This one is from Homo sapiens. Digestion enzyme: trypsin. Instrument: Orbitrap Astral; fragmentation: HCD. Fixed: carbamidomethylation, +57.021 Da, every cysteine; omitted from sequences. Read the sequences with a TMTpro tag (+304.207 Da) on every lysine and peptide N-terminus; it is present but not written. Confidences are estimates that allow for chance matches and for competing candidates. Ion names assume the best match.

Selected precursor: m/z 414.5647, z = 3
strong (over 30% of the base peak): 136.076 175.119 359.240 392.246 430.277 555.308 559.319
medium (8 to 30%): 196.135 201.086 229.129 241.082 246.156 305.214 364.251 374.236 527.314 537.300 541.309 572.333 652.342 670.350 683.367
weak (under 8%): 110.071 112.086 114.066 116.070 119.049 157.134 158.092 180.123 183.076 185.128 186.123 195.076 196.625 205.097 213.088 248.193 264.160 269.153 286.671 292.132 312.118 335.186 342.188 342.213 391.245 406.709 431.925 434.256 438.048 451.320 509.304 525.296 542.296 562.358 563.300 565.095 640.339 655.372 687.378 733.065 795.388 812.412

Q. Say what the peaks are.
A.
112.086 imm R-NH3
136.076 imm Y
157.134 int. AL-CO
158.092 y1-NH3
175.119 y1
180.123 y3++
183.076 int. EA-H2O
185.128 int. AL
201.086 int. EA
229.129 y2-NH3
246.156 y2
305.214 intact tag
342.213 y3-NH3
359.240 y3
430.277 y4
541.309 y5-H2O
542.296 y5-NH3
559.319 y5
655.372 a3
683.367 b3
795.388 b4-NH3
812.412 b4

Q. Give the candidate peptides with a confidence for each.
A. TYNEALAR, 0.99

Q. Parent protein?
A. Protein unc-13 homolog D (UNC13D, Q70J99), residues 600 to 607.